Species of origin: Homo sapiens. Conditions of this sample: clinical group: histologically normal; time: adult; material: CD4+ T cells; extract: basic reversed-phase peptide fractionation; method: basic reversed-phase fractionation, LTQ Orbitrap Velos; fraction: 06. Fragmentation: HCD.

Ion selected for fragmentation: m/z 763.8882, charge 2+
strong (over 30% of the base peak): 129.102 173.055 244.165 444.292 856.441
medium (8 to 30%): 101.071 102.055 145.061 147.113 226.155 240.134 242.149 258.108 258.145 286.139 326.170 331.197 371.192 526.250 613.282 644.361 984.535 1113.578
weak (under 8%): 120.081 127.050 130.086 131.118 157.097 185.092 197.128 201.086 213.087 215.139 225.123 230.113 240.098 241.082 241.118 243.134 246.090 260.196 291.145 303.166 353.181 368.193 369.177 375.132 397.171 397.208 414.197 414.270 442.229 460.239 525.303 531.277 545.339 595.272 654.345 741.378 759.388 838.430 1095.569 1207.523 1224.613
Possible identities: {"(carb)-ELQEKPDLAESPK": "99%"}
Molecular formula: C65H107N17O25
Precursor mass error: -0.4 ppm
Matched intensity: 69%
Bonds covered: 12 of 12
Protein match: Ribosomal RNA-processing protein 7 homolog A (RRP7A, Q9Y3A4)
Residues whose order the peaks leave open: none
Peak annotations: imm(Q) = 101.071; imm(E) = 102.055; y1-H2O = 129.102; y1-NH3 = 130.086; a1 = 145.061; y1 = 147.113; int. SP-CO = 157.097; b1 = 173.055; int. SP = 185.092; int. AE = 201.086; int. PD = 213.087; y2-H2O = 226.155; int. QE-CO = 230.113; int. QE-H2O = 240.098; int. LQ = 242.149; y2 = 244.165; int. QE = 258.108; a2 = 258.145; b2 = 286.139; int. PDL = 326.170; y3 = 331.197; y7-H2O^2 = 371.192; b3-NH3 = 397.171; int. PDLA = 397.208; b3 = 414.197; y4-H2O = 442.229; y4 = 460.239; int. PDLAE = 526.250; y5 = 531.277; int. PDLAES = 613.282; y6 = 644.361; y7-H2O = 741.378; y7 = 759.388; y8-H2O = 838.430; y8 = 856.441; y9 = 984.535; y10-H2O = 1095.569; y10 = 1113.578; y11-NH3 = 1224.613